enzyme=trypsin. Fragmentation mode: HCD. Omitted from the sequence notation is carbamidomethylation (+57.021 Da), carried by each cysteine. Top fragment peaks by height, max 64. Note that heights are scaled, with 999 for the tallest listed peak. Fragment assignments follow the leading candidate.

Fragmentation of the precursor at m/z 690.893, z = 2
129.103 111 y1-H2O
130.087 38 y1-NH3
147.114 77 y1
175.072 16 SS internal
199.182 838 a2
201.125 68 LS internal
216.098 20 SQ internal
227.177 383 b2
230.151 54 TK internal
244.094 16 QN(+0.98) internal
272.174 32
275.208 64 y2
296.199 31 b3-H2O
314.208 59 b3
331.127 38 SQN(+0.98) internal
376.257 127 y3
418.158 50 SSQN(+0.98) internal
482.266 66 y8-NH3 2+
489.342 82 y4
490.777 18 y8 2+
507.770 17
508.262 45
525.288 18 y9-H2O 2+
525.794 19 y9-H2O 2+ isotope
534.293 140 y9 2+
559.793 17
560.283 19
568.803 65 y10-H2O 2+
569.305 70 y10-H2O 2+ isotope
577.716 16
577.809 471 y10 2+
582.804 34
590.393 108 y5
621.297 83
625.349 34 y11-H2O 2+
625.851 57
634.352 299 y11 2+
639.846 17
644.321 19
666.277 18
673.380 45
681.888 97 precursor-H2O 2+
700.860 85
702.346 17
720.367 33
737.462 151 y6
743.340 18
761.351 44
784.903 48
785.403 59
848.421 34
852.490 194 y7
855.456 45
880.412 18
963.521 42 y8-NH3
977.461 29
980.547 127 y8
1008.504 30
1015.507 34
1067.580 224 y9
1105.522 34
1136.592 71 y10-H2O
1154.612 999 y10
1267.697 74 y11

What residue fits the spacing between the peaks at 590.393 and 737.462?
The gap amounts to 147.069; the matching residue is phenylalanine (F) at residue mass 147.068.

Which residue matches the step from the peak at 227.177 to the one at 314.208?
Difference 87.031, in line with serine (S) (residue mass 87.032).

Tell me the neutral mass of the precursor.
Neutral mass = 2 × (m/z − 1.00728) = 1379.771 Da.

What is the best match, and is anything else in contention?
1) ILSSQN(+0.98)FTLTKK - 99%

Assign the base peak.
The ion at m/z 1154.612 is y10, corresponding to the last 10 residues (SSQNFTLTKK), charge 1+.

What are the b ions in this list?
b2 and b3.

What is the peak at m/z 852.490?
For m/z 852.490, the assignment is y7: the last 7 residues (NFTLTKK), charge 1+.